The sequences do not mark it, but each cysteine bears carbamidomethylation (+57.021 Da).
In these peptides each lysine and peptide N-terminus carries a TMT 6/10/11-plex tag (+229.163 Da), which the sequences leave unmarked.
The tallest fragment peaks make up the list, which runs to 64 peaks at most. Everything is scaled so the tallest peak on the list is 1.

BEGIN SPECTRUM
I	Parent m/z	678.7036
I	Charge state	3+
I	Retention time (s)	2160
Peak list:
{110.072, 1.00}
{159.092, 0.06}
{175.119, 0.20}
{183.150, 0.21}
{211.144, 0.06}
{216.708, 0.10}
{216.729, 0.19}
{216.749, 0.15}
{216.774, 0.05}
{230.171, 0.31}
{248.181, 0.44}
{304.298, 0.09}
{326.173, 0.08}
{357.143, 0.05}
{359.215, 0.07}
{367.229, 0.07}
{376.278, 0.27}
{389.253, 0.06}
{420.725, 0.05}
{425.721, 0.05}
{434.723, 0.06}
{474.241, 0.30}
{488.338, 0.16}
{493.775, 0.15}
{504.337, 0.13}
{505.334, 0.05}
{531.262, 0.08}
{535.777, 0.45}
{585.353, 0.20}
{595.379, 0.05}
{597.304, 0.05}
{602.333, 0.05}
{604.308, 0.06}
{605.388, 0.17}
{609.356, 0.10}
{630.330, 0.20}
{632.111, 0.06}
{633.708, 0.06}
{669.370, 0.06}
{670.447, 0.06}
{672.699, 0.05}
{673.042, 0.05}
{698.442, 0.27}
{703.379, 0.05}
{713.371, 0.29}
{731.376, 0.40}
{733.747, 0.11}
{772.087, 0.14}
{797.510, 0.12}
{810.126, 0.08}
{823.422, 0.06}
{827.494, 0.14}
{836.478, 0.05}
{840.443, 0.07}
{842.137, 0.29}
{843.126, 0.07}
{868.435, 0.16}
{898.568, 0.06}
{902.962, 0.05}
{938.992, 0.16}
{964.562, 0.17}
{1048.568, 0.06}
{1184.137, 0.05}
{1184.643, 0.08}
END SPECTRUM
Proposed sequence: HLEINPDHPIVETLR and a sodium ion in place of a proton (+21.982 Da), position not fixed by the fragments (confidence 90%)
Observed mass: 2033.089 Da
Identified fragments: 110.072 immonium H | 175.119 y1 | 230.171 intact tag | 367.229 b1 | 389.253 y3 | 535.777 b7²⁺ | 604.308 b8²⁺ | 609.356 b3 | 672.699 precursor-H2O³⁺ | 713.371 y12²⁺ | 823.422 b12²⁺ | 827.494 y7 | 836.478 b5 | 964.562 y8

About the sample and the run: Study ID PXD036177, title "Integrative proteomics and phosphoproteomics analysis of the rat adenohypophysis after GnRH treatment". Origin (species): Rattus norvegicus. Experimental condition: material: adenohypophysis; multiplexed conditions: negative control and GnRH (gonadorelin) treated. Digested with trypsin. Acquisition details: instrument Q Exactive HF, fragmentation HCD.